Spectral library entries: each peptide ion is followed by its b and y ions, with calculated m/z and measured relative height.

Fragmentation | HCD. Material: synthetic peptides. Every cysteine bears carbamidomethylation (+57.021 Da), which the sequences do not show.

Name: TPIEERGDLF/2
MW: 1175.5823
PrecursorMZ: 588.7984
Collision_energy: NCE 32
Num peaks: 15
166.086 49 y1
199.108 22 b2
279.170 5 y2
312.192 8 b3
441.234 3 b4
449.717 18 b8^2
506.259 10 b9^2
538.275 73 y9^2
607.320 7 y5
736.362 24 y6
865.405 100 y7
898.427 18 b8
978.489 81 y8
1011.511 10 b9
1075.542 17 y9

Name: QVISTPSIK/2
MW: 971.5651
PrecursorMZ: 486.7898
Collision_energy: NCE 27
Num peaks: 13
147.113 10 y1
228.134 20 b2
260.197 4 y2
341.218 3 b3
347.229 2 y3
373.226 13 y7^2
422.761 1 y8^2
444.282 36 y4
545.329 24 y5
632.361 100 y6
745.445 88 y7
826.467 1 b8
844.514 5 y8

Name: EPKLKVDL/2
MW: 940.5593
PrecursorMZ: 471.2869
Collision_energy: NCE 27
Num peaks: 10
132.102 50 y1
227.103 3 b2
247.129 54 y2
346.197 5 y3
358.239 16 y6^2
405.740 100 b7^2
406.766 59 y7^2
474.292 20 y4
587.376 24 y5
810.472 22 b7

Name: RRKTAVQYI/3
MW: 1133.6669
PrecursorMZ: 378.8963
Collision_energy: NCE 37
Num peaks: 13
132.102 56 y1
157.108 2 b2^2
221.156 2 b3^2
295.165 10 y2
307.198 20 b5^2
313.210 15 b2
356.732 45 b6^2
420.762 100 b7^2
502.293 6 b8^2
542.352 3 b4
613.389 12 b5
712.458 13 b6
840.516 9 b7

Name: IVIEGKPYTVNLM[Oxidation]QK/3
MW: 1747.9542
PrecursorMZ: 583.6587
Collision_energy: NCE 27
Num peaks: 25
147.113 1 y1
213.160 34 b2
275.171 1 y2
326.244 2 b3
374.705 1 y6^2
422.207 2 y3
455.286 1 b4
535.291 2 y4
555.287 6 y9^2
607.843 1 b11^2
619.334 2 y10^2
647.845 18 y11^2
649.334 7 y5
664.385 1 b12^2
712.366 22 y12^2
737.902 2 b13^2
748.402 3 y6
768.908 100 y13^2
818.442 15 y14^2
849.450 2 y7
900.519 1 b8
1001.567 1 b9
1012.513 1 y8
1109.566 28 y9
1294.682 1 y11

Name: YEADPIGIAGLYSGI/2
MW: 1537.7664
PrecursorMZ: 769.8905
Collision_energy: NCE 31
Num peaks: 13
132.102 80 y1
189.123 81 y2
276.155 69 y3
293.113 68 b2
364.150 34 b3
479.177 56 b4
680.361 53 y7
689.314 26 b6
746.336 40 b7
859.420 100 b8
930.457 28 b9
987.478 48 b10
1100.562 40 b11

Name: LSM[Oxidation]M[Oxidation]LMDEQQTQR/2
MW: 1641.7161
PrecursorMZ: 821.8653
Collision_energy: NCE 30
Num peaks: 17
175.119 18 y1
201.123 3 b2
303.178 18 y2
348.159 20 b3
404.225 34 y3
495.194 30 b4
532.284 23 y4
608.278 12 b5
648.290 8 y10^2
660.342 30 y5
721.807 13 y11^2
765.323 7 y12^2
789.385 42 y6
904.412 93 y7
1035.452 100 y8
1148.536 55 y9
1295.572 24 y10